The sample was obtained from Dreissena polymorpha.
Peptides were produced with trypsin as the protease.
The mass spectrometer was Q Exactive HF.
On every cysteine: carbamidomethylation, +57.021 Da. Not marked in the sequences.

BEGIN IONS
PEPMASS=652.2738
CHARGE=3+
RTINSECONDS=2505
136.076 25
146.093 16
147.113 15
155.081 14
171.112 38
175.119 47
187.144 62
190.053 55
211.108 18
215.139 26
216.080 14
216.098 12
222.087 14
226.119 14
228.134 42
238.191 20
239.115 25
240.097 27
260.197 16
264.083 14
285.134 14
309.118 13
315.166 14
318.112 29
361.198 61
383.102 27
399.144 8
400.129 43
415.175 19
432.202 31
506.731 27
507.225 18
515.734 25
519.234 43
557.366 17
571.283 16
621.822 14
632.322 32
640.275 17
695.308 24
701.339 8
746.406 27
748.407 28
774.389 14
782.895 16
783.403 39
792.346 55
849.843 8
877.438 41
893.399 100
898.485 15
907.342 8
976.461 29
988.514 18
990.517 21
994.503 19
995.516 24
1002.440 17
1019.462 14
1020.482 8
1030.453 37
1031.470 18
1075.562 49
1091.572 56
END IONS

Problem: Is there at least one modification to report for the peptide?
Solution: The answer is no.

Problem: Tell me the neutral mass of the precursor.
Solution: First m/z − 1.00728, then × 3: 1953.800 Da.

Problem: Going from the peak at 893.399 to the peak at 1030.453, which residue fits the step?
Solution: Measured gap 137.054 versus residue mass 137.059: a match to histidine (H).

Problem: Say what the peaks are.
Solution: 175.119 -> y1 | 432.202 -> y3 | 519.234 -> y4 | 632.322 -> y5 | 792.346 -> y6 | 893.399 -> y7 | 1030.453 -> y8 | 515.734 -> y8 2+ | 849.843 -> y13 2+ | 415.175 -> y3-NH3 | 506.731 -> y8-H2O 2+ | 507.225 -> y8-NH3 2+ | 695.308 -> y11-H2O 2+ | 239.115 -> b2-H2O | 240.097 -> b2-NH3 | 399.144 -> b3-H2O | 400.129 -> b3-NH3 | 907.342 -> b7-H2O

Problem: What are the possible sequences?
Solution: QQCMETFHTCISPCR - 99%

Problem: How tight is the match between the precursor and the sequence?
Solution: The calculated m/z equals 652.2724; accordingly, the error equals +2.1 ppm.